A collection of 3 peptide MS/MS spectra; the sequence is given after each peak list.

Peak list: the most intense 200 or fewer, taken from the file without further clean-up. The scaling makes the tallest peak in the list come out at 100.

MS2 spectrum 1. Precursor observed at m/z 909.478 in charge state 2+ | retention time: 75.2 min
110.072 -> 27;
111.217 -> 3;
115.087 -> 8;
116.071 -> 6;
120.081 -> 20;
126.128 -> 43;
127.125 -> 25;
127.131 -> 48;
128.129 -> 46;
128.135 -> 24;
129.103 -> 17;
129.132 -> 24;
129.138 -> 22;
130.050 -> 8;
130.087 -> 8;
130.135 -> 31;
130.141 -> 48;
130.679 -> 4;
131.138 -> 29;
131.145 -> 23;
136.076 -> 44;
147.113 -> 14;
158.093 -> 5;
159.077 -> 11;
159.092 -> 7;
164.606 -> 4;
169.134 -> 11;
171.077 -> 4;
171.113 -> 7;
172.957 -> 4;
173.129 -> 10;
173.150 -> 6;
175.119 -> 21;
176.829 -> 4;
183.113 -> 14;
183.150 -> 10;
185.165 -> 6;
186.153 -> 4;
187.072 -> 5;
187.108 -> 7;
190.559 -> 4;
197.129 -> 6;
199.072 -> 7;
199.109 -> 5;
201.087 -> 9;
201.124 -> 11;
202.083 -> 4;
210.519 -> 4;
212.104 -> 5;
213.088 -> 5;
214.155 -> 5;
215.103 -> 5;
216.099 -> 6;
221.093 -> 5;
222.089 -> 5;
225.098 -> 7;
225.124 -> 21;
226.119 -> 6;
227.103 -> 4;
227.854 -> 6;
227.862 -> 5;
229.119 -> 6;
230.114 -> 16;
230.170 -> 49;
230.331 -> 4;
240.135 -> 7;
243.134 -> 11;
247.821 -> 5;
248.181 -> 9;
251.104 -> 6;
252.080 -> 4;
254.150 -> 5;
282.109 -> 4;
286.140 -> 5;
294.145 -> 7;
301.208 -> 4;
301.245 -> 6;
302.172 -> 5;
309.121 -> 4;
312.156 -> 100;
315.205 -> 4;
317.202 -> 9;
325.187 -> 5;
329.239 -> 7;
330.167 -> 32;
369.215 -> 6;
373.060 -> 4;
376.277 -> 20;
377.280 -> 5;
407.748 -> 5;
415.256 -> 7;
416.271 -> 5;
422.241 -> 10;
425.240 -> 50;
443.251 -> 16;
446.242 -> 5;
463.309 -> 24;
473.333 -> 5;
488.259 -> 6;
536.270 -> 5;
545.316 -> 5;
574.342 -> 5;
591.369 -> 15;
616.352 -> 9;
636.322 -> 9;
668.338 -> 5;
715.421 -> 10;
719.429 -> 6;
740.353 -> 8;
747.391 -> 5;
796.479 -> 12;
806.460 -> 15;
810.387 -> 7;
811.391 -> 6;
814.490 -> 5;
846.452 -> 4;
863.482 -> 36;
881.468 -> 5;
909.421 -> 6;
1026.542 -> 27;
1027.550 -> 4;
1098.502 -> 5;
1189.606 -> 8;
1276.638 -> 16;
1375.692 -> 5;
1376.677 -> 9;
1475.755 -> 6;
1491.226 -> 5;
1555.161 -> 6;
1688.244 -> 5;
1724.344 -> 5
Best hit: [Acetyl]-SLSIVSYYGSQQSK[TMT6plex] [near certain]
Fragment assignments:
126.128 → reporter ion
127.125 → reporter ion
127.131 → reporter ion
128.129 → reporter ion
128.135 → reporter ion
129.132 → reporter ion
129.138 → reporter ion
130.135 → reporter ion
130.141 → reporter ion
131.138 → reporter ion
131.145 → reporter ion
136.076 → imm Y
173.129 → LS-CO internal
183.113 → LS-H2O internal
187.108 → VS internal
201.124 → LS internal
216.099 → SQ internal
221.093 → YG internal
225.124 → b2-H2O
230.170 → whole tag
243.134 → b2
251.104 → SY internal
302.172 → a3
312.156 → b3-H2O
330.167 → b3
376.277 → y1
377.280 → y1 iso1
415.256 → a4
425.240 → b4-H2O
443.251 → b4
463.309 → y2
574.342 → y3-NH3
591.369 → y3
719.429 → y4
806.460 → y5
846.452 → y6-NH3
863.482 → y6
1026.542 → y7
1027.550 → y7 iso1
1189.606 → y8
1276.638 → y9

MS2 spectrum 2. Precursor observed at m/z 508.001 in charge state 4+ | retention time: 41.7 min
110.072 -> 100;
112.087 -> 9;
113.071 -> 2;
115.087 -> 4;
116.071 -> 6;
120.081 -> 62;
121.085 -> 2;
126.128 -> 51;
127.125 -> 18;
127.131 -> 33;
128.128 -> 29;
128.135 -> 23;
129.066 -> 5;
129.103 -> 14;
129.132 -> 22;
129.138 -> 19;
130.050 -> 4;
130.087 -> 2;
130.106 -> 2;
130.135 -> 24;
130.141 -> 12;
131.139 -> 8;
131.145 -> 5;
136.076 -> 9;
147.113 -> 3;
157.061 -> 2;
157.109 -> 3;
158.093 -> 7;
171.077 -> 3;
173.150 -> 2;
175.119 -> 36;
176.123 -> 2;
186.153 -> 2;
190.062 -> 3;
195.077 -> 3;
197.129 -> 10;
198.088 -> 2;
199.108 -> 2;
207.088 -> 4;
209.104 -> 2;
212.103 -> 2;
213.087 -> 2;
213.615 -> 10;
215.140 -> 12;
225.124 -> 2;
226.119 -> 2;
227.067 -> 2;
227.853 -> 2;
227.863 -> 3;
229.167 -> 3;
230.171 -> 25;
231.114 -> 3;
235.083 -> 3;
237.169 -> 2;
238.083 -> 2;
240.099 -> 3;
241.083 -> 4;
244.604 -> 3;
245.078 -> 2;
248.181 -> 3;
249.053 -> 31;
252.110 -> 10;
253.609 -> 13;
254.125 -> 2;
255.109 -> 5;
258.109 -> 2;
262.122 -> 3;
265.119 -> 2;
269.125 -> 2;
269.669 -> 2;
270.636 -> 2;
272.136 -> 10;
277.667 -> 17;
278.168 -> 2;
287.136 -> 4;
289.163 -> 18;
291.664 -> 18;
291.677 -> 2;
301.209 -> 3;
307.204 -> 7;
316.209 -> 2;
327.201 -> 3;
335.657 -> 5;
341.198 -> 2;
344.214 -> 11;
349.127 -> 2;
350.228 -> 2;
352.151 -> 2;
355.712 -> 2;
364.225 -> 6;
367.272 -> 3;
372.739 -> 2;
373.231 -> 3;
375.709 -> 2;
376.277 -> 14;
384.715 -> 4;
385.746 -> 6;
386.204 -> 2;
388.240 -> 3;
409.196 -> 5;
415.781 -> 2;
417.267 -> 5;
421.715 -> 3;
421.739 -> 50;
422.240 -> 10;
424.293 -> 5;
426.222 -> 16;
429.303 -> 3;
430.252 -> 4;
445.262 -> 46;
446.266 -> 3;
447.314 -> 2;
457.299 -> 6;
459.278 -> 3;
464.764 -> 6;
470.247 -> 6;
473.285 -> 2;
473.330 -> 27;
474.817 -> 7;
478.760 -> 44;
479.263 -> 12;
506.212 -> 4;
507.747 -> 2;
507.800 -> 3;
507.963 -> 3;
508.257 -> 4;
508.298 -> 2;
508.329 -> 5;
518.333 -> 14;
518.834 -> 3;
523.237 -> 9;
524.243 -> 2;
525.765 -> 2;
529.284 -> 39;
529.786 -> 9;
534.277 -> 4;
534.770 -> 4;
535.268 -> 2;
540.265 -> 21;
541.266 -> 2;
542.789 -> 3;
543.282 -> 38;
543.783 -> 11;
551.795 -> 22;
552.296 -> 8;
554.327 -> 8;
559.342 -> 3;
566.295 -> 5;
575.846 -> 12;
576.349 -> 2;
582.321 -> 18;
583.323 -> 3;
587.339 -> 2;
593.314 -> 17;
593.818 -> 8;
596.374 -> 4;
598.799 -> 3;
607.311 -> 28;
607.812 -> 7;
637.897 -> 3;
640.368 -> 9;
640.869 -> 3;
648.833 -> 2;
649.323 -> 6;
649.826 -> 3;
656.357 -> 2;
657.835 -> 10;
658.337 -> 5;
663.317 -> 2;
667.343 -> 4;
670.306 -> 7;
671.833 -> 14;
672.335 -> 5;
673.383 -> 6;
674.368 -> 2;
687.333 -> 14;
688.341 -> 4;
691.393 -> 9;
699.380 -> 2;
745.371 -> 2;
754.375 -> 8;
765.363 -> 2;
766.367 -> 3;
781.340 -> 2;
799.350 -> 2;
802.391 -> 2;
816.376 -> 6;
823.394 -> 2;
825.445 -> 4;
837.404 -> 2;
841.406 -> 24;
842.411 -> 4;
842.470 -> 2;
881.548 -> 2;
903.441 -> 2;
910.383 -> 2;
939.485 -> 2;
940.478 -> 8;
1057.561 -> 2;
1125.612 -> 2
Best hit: [TMT6plex]-NIRNDNEQEFNHNR [near certain]
Fragment assignments:
110.072 → imm H
112.087 → imm R-NH3
120.081 → imm F
121.085 → imm F iso1
126.128 → reporter ion
127.125 → reporter ion
127.131 → reporter ion
128.128 → reporter ion
128.135 → reporter ion
129.132 → reporter ion
129.138 → reporter ion
130.135 → reporter ion
130.141 → reporter ion
131.139 → reporter ion
131.145 → reporter ion
157.109 → y1-H2O
158.093 → y1-NH3
175.119 → y1
176.123 → y1 iso1
213.615 → y3^2+
230.171 → whole tag
240.099 → EQ-H2O internal
252.110 → NH internal
258.109 → EQ internal
262.122 → y4-NH3^2+
270.636 → y4^2+
272.136 → y2-NH3
289.163 → y2
307.204 → b3^2+
335.657 → y5-NH3^2+
344.214 → b1
355.712 → b4-NH3^2+
364.225 → b4^2+
409.196 → y3-NH3
421.739 → b5^2+
422.240 → b5^2+ iso1
426.222 → y3
429.303 → a2
457.299 → b2
470.247 → b6-NH3^2+
478.760 → b6^2+
479.263 → b6^2+ iso1
523.237 → y4-NH3
524.243 → y4-NH3 iso1
534.277 → b7-H2O^2+
534.770 → b7-NH3^2+
535.268 → b7-NH3^2+ iso1
540.265 → y4
541.266 → y4 iso1
543.282 → b7^2+
543.783 → b7^2+ iso1
596.374 → b3-NH3
598.799 → b8-NH3^2+
607.311 → b8^2+
607.812 → b8^2+ iso1
663.317 → b9-NH3^2+
670.306 → y5-NH3
671.833 → b9^2+
672.335 → b9^2+ iso1
687.333 → y5
688.341 → y5 iso1
745.371 → b10^2+
799.350 → y6-NH3
802.391 → b11^2+
816.376 → y6
825.445 → b5-NH3
842.470 → b5
939.485 → b6-NH3

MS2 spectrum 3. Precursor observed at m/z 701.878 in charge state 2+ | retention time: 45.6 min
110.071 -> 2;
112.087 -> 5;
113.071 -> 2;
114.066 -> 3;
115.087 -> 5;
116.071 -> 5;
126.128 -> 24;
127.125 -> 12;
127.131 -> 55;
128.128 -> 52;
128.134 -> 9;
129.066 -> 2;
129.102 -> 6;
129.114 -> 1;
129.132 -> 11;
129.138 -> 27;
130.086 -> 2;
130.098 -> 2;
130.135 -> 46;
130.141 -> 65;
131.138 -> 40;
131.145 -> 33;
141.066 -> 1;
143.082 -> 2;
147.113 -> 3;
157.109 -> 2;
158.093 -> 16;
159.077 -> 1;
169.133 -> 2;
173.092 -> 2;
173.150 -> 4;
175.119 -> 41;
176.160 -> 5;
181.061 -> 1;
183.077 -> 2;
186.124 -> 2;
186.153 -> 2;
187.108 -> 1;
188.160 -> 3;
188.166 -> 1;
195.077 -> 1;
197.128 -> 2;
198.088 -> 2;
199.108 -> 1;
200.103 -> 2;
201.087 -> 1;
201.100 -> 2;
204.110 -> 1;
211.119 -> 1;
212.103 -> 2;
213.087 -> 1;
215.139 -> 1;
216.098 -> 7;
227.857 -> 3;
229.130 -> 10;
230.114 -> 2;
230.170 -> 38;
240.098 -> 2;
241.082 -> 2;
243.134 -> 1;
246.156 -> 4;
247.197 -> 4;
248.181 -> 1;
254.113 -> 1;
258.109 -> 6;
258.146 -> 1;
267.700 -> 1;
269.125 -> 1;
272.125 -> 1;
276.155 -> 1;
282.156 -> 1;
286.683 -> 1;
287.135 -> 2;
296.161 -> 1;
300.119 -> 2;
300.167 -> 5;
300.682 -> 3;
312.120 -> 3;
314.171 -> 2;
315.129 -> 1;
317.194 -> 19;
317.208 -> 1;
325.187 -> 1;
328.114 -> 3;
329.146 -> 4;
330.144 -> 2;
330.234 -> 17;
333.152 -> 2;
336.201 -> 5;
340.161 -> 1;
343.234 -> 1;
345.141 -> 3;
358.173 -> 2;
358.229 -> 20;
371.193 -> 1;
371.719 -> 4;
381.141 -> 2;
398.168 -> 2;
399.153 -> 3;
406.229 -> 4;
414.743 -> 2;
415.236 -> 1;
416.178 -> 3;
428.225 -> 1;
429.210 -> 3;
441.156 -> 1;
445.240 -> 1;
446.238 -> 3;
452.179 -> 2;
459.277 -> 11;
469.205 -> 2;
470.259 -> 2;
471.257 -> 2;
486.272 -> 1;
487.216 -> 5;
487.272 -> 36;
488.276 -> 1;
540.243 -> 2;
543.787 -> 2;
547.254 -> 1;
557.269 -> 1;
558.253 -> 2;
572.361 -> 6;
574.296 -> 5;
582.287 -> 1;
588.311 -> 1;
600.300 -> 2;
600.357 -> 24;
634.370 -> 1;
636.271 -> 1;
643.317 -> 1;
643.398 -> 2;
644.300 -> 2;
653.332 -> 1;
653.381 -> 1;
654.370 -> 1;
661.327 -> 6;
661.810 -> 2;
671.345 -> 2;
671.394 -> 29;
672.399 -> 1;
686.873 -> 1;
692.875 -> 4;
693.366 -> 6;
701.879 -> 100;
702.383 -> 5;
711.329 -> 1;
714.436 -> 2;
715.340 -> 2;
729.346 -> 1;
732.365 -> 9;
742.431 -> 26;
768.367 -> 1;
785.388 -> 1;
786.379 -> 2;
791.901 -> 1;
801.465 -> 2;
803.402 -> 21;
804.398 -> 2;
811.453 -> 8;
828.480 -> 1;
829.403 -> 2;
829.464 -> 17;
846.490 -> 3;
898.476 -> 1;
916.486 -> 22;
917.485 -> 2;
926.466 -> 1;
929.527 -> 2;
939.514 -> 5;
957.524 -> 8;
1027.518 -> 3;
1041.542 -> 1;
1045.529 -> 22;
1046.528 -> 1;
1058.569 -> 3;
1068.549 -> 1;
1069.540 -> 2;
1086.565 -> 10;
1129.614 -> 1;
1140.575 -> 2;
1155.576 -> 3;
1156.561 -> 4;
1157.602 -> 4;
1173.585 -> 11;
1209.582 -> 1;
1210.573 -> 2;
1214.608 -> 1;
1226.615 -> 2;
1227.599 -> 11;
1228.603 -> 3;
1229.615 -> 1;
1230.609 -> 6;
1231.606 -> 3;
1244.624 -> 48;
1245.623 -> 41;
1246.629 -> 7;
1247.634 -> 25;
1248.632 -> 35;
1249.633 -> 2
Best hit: [TMT6plex]-QEIAASQEAAR [near certain]
Fragment assignments:
112.087 → imm R-NH3
115.087 → AA-CO internal
126.128 → reporter ion
127.125 → reporter ion
127.131 → reporter ion
128.128 → reporter ion
128.134 → reporter ion
129.114 → imm R
129.132 → reporter ion
129.138 → reporter ion
130.135 → reporter ion
130.141 → reporter ion
131.138 → reporter ion
131.145 → reporter ion
141.066 → AS-H2O internal
143.082 → AA internal
157.109 → y1-H2O
158.093 → y1-NH3
159.077 → AS internal
173.092 → EA-CO internal
175.119 → y1
183.077 → EA-H2O internal
198.088 → SQ-H2O internal
201.087 → EA internal
212.103 → AAS-H2O internal
215.139 → EI-CO internal
216.098 → SQ internal
229.130 → y2-NH3
230.114 → AAS internal
230.170 → whole tag
240.098 → QE-H2O internal
243.134 → EI internal
246.156 → y2
254.113 → EAA-H2O internal
258.109 → QE internal
269.125 → ASQ-H2O internal
272.125 → EAA internal
287.135 → ASQ internal
296.161 → EIA-H2O internal
300.167 → y3-NH3
314.171 → EIA internal
317.194 → y3
329.146 → QEA internal
330.234 → a1
345.141 → SQE internal
358.173 → y7-NH3^2+
358.229 → b1
416.178 → ASQE internal
428.225 → y4-H2O
429.210 → y4-NH3
446.238 → y4
459.277 → a2
487.272 → b2
488.276 → b2 iso1
557.269 → y5-NH3
572.361 → a3
574.296 → y5
600.357 → b3
643.317 → y6-H2O
643.398 → a4
644.300 → y6-NH3
653.381 → b4-H2O
654.370 → b4-NH3
661.327 → y6
671.394 → b4
672.399 → b4 iso1
692.875 → prec-H2O^2+
693.366 → prec-NH3^2+
701.879 → prec^2+
702.383 → prec^2+ iso1
714.436 → a5
715.340 → y7-NH3
732.365 → y7
742.431 → b5
785.388 → y8-H2O
786.379 → y8-NH3
801.465 → a6
803.402 → y8
804.398 → y8 iso1
811.453 → b6-H2O
829.464 → b6
898.476 → y9-H2O
916.486 → y9
917.485 → y9 iso1
929.527 → a7
939.514 → b7-H2O
957.524 → b7
1027.518 → y10-H2O
1045.529 → y10
1046.528 → y10 iso1
1058.569 → a8
1068.549 → b8-H2O
1069.540 → b8-NH3
1086.565 → b8
1129.614 → a9
1140.575 → b9-NH3
1157.602 → b9

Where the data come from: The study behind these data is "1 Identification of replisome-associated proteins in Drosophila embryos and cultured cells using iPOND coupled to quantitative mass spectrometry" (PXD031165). Sample origin: Drosophila melanogaster. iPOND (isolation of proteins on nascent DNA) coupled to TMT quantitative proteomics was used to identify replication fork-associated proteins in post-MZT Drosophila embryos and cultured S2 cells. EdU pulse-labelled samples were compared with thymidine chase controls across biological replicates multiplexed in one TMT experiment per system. Recorded for this sample: extract: iPOND streptavidin pull-down of EdU-labelled nascent chromatin; multiplexed conditions: EdU pulse and thymidine chase replicates. Proteolysis was carried out with trypsin. The technique used to fragment the peptides was HCD.